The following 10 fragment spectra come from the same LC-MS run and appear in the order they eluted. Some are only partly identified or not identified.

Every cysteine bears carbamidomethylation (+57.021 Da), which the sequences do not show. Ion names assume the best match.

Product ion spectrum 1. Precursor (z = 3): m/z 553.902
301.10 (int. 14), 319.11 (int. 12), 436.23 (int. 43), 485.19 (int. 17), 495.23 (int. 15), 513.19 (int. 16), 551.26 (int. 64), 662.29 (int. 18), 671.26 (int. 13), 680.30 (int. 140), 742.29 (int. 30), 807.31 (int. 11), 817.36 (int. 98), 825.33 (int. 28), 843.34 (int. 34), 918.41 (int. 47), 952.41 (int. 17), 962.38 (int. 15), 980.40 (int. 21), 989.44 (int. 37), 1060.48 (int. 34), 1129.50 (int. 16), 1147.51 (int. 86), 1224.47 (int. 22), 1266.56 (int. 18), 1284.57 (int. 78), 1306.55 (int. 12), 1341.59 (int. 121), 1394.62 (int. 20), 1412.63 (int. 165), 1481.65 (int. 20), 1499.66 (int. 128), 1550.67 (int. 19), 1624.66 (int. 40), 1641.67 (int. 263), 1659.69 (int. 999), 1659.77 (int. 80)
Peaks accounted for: y3 +FNR = 436.23, y4 +D = 551.26, y5 +E = 680.30, y6 +H = 817.36, y7 +T = 918.41, y8 +A = 989.44, y8++ = 495.23, y9 +A = 1060.48, y10 +S = 1147.51, y11 +H = 1284.57, y12 +G = 1341.59, y13 +A = 1412.63, y14 +S = 1499.66, b3 +CSA = 319.11, b5 +GH = 513.19, b7 +SA = 671.26, b8 +A = 742.29, b9 +T = 843.34, b10 +H = 980.40, b12 +ED = 1224.47, y5-H2O = 662.29, y10-H2O = 1129.50, y11-H2O = 1266.56, y13-H2O = 1394.62, y14-H2O = 1481.65, b3-H2O = 301.10, b9-H2O = 825.33, b10-H2O = 962.38, a5 = 485.19, a10 = 952.41, precursor = 1659.69
ID: CSAGHSAATHEDFNR
Conf.: 0.99

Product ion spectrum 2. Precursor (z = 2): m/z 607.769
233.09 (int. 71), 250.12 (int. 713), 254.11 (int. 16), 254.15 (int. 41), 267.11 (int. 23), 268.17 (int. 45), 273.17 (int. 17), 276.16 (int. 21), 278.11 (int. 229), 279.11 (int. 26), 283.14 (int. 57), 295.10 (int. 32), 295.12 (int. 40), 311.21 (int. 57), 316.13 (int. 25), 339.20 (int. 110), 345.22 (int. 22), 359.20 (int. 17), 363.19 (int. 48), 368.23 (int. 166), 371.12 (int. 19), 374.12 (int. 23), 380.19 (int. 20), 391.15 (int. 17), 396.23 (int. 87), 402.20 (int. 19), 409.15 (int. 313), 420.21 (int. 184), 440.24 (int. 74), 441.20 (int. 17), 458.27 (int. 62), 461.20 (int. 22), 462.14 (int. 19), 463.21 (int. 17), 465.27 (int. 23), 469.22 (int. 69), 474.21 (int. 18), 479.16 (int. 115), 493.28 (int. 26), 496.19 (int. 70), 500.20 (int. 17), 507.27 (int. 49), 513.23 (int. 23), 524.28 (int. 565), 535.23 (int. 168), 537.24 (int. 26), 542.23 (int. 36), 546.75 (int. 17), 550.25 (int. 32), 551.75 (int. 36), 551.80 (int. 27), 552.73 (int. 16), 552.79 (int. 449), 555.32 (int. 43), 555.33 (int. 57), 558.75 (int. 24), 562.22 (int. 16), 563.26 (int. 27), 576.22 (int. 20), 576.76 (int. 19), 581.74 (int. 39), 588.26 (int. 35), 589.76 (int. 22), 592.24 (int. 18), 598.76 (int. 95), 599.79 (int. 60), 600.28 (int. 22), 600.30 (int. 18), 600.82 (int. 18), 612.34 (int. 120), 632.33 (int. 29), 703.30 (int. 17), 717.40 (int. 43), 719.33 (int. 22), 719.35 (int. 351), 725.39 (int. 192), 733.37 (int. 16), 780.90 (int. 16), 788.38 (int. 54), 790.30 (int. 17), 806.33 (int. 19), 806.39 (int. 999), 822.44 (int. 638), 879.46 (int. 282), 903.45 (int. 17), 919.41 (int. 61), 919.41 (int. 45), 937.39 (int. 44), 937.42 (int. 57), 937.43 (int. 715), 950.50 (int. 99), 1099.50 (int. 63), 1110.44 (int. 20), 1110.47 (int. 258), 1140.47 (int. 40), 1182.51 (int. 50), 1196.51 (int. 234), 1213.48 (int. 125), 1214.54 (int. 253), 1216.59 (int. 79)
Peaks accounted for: y2 +EK = 276.16, y3 +S = 363.19, y4 +G = 420.21, y5 +D = 535.23, y7 +LA = 719.35, y8 +S = 806.39, y9 +M = 937.43, y9++ = 469.22, b2 +NY = 278.11, b3 +M = 409.15, b4 +S = 496.19, y4-H2O = 402.20, y6-H2O = 588.26, y8-H2O = 788.38, y9-H2O = 919.41, y10-NH3++ = 542.23, b3-H2O = 391.15, b4-NH3 = 479.16, b5-NH3 = 592.24, a2 = 250.12, precursor-H2O++ = 598.76, precursor = 1214.54
ID: NYMSLADGSEK
Conf.: 0.99

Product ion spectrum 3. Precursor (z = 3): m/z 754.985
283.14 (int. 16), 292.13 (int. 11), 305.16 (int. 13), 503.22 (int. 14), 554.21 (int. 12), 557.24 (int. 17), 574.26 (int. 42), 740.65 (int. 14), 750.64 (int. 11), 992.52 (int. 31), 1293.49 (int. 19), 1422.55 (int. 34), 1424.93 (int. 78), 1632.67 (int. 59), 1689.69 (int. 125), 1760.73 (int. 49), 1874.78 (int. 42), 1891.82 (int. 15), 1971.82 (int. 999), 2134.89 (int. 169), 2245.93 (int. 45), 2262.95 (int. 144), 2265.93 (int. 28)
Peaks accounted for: y9++ = 554.21, y10 +W = 1293.49, y13 +PIE = 1632.67, y14 +G = 1689.69, y15 +A = 1760.73, y16 +N = 1874.78, y17 +P = 1971.82, y18 +Y = 2134.89, b5 = 503.22, b6 +A = 574.26, b6-NH3 = 557.24, precursor = 2262.95
ID: GAYPNAGPIEWDSEM[Oxidation]HGMER
Conf.: 0.50
Alternatives: GAYPNAGPIEWDSEMHGM[Oxidation]ER - 0.40
The doubt is over which residue is modified.

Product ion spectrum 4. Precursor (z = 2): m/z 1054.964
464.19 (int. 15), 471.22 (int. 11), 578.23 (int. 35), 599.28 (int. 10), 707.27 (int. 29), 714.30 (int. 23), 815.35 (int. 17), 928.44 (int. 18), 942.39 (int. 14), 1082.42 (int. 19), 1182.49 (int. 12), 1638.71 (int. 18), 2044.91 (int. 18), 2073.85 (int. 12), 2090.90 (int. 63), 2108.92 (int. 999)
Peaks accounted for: y3 +CER = 464.19, y4 +N = 578.23, y5 +E = 707.27, y8 +DM[Oxidation]L = 1082.42, y13 = 1638.71, b5 = 471.22, b6 +Q = 599.28, b7 +D = 714.30, b8 +T = 815.35, b9 +I = 928.44, precursor = 2108.92
ID: LNGDAQDTIVDM[Oxidation]LENCER
Conf.: 0.90

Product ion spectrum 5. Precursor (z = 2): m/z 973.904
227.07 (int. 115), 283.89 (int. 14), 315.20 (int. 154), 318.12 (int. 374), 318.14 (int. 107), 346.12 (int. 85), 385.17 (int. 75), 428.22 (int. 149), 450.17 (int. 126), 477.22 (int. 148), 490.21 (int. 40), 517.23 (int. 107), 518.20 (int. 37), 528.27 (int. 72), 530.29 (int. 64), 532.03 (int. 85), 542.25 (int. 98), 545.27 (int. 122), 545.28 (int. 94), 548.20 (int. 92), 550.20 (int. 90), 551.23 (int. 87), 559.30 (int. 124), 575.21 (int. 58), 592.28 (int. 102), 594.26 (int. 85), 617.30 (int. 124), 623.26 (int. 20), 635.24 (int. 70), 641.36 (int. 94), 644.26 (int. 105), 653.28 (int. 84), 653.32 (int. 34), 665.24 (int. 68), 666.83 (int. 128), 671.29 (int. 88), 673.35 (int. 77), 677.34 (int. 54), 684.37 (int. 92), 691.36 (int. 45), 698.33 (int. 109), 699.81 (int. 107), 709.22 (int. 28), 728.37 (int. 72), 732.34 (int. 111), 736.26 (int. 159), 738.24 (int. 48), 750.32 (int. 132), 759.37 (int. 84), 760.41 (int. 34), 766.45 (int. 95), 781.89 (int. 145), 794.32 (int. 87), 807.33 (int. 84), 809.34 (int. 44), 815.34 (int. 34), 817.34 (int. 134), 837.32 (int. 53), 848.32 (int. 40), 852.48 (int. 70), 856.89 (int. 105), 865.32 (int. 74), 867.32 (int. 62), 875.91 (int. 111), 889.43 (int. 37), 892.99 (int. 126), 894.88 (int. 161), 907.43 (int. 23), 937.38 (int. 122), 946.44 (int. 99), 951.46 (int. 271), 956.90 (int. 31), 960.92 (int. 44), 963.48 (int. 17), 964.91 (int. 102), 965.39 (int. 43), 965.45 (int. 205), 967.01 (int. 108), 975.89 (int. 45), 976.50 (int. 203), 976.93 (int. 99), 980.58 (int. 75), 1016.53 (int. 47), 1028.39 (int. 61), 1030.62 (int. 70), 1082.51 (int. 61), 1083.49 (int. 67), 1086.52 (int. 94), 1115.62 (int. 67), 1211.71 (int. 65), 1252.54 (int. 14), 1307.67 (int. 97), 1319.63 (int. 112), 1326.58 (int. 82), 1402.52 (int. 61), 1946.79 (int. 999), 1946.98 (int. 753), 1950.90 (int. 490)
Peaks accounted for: y8 = 951.46, y9 +M = 1082.51, y11 +DE = 1326.58, y14++ +MTA = 815.34, b2 +MW = 318.12, b7 = 865.32, b12 = 1402.52, y4-NH3 = 528.27, precursor-H2O++ = 964.91, precursor-NH3++ = 965.39
ID: MWMTADEMGDAYQELR
Conf.: 0.90

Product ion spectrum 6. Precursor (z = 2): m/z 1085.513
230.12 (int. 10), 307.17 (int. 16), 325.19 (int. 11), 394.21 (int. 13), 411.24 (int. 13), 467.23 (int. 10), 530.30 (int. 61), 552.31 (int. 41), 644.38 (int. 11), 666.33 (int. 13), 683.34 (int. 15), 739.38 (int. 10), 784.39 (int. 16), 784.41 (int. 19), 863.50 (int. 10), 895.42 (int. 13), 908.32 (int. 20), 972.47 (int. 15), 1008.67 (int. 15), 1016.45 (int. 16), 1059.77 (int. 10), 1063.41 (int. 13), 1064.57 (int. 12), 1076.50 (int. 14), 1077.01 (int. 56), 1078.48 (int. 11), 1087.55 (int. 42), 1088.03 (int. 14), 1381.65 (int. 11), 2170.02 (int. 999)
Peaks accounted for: y8 = 1016.45, b6 = 552.31, b7 +M = 683.34, b8 +T = 784.41, b7-NH3 = 666.33, b9-NH3 = 895.42, precursor-H2O++ = 1076.50, precursor-NH3++ = 1077.01, precursor = 2170.02
ID: NGGPILMTQLENEYGSYQR
Conf.: 0.60
Alternatives: something unlisted - 0.40

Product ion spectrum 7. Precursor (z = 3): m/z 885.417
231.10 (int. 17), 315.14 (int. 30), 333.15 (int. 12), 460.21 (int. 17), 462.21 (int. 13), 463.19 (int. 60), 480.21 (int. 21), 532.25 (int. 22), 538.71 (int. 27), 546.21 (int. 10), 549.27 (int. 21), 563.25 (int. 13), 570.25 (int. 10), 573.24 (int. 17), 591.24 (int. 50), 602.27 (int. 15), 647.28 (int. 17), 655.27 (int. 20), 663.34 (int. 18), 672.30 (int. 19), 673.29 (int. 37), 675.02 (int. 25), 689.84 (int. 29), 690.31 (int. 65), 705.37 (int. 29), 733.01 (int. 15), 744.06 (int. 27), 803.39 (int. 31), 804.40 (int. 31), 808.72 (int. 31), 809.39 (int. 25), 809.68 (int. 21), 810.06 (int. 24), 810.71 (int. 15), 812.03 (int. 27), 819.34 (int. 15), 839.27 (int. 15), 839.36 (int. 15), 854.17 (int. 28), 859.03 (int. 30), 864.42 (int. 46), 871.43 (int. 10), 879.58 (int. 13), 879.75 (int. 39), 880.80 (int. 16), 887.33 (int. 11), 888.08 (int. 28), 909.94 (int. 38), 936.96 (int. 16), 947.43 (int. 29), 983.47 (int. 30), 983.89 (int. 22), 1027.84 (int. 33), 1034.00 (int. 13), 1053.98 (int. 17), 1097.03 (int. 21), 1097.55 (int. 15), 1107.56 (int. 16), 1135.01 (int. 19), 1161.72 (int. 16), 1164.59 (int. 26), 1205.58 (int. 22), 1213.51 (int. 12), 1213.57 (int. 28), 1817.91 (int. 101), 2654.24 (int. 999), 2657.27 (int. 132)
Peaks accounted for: y4 = 549.27, y6 +GV = 705.37, y16 = 1817.91, y21+++ = 808.72, b2 +TE = 231.10, b4 +TM = 463.19, b5 +Q = 591.24, b6 +V = 690.31, y4-NH3 = 532.25, b5-H2O = 573.24, b6-H2O = 672.30, b6-NH3 = 673.29, b7-H2O = 819.34, a5 = 563.25, precursor-NH3+++ = 879.75, precursor = 2654.24
ID: TETMQVM[Oxidation]PELTMASHFVGVPYNR
Conf.: 0.80
Alternatives: TETMQVMPELTM[Oxidation]ASHFVGVPYNR - 0.10
The doubt is over which residue is modified.

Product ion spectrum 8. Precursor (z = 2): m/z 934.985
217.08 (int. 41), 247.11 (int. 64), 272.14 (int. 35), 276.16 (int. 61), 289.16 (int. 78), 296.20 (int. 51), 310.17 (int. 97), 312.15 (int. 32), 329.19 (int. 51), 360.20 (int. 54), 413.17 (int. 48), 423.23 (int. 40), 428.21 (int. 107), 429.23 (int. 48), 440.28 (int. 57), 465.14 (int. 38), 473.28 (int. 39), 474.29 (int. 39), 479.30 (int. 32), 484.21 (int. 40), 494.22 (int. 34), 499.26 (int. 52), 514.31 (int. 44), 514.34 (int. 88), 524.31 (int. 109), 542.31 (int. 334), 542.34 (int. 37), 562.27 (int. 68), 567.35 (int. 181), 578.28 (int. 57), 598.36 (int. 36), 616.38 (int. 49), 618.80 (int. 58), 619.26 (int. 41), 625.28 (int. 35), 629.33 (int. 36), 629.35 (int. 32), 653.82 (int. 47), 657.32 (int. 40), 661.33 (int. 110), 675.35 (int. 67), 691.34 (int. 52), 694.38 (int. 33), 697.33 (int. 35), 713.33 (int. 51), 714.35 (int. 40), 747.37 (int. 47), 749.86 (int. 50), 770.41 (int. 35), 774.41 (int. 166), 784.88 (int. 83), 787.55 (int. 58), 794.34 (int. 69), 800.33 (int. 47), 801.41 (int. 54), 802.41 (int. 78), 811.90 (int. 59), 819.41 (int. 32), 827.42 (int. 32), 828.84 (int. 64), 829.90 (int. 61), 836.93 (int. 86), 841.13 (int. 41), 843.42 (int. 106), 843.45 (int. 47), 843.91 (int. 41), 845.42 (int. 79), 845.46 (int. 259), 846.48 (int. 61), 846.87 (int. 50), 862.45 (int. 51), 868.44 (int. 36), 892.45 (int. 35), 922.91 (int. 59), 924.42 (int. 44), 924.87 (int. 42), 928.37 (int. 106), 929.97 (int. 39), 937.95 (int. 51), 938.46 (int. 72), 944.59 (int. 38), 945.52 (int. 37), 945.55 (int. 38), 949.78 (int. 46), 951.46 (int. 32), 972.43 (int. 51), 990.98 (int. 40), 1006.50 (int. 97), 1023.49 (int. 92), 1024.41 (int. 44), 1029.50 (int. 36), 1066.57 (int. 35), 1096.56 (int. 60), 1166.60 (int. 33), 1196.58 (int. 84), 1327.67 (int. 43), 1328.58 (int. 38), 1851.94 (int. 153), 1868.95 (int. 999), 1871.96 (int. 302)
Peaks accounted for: y2 +NR = 289.16, y3 +A = 360.20, y4 +I = 473.28, y7 +PQF = 845.46, y11 = 1327.67, b4 = 429.23, b5 +L = 542.31, b7 +MT = 774.41, y2-NH3 = 272.14, b3-H2O = 310.17, b5-H2O = 524.31, b8-H2O = 843.42, b9-H2O = 1006.50, precursor = 1868.95
ID: IVDTLMTSYPQFIANR
Conf.: 0.90

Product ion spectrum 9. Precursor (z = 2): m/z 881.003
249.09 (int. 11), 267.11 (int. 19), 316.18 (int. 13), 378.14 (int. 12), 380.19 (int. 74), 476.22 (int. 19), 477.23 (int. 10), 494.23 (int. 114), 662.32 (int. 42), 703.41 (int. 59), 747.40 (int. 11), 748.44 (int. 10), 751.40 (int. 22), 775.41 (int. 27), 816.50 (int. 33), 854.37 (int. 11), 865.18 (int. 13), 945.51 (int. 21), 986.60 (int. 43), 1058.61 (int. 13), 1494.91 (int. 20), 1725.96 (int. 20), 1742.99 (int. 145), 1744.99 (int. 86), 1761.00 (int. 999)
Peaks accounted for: y6 = 703.41, y7 +L = 816.50, y9 +GI = 986.60, y14 = 1494.91, b2 +EH = 267.11, b3 +I = 380.19, b4 +N = 494.23, b6 +PA = 662.32, b7 +L = 775.41, b9 +GI = 945.51, b10 +L = 1058.61, b2-H2O = 249.09, b4-H2O = 476.22, precursor = 1761.00
ID: EHINPALGILPFQALK
Conf.: 0.90

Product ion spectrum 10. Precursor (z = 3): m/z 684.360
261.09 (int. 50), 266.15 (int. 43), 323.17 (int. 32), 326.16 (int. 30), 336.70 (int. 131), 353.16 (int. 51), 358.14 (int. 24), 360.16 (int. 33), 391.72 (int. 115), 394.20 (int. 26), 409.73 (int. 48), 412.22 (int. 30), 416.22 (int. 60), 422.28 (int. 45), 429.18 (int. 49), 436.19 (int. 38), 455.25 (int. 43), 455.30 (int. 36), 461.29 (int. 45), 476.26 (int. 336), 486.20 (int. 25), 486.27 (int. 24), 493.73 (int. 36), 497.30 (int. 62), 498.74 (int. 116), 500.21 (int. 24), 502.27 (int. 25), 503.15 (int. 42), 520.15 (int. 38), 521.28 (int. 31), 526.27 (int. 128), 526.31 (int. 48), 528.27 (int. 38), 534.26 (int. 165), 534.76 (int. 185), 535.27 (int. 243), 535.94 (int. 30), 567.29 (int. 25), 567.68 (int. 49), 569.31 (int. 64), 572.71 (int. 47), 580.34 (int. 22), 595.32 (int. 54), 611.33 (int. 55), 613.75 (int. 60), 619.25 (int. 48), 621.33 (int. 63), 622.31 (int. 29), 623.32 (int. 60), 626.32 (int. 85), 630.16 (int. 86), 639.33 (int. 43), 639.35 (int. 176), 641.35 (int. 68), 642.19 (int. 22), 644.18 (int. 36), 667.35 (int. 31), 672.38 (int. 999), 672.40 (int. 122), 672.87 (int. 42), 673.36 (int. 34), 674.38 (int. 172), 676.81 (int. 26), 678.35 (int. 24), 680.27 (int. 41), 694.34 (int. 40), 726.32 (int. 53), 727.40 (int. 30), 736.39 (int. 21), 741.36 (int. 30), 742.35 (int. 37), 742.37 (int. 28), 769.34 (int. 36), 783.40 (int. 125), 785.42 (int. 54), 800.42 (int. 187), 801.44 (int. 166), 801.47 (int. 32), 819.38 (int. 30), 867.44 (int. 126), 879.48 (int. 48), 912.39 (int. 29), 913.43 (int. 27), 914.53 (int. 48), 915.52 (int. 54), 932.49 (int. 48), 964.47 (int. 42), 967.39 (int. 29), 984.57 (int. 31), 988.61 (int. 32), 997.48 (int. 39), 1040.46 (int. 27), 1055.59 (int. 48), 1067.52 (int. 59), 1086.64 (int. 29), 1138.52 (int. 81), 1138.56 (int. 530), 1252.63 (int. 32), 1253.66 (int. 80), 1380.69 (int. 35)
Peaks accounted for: y4 = 476.26, y6 +PV = 672.38, y6++ = 336.70, y9 +ALQ = 984.57, y10 +A = 1055.59, b6 = 526.27, b7 +L = 639.35, b8 +P = 736.39, b9 +M = 867.44, b11 +EA = 1067.52, b12 +A = 1138.56, y15-NH3++ = 783.40, b7-H2O = 621.33, b7-NH3 = 622.31, precursor-H2O+++ = 678.35, int PME = 358.14, int PGTVG = 412.22, int PMEA = 429.18
ID: NPGTVGLPMEAALQPVPGFR
Conf.: 0.85
Alternatives: something unlisted - 0.15

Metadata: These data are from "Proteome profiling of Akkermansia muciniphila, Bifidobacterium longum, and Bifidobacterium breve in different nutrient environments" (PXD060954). In terms of species, the sample is from Akkermansia muciniphila ATCC BAA-835. Sample details: strain: ATCC BAA-835; treatment: monoculture; medium: BHI base medium; material: cell pellet; time: 24 h. Protease used: trypsin. MS used: timsTOF Pro.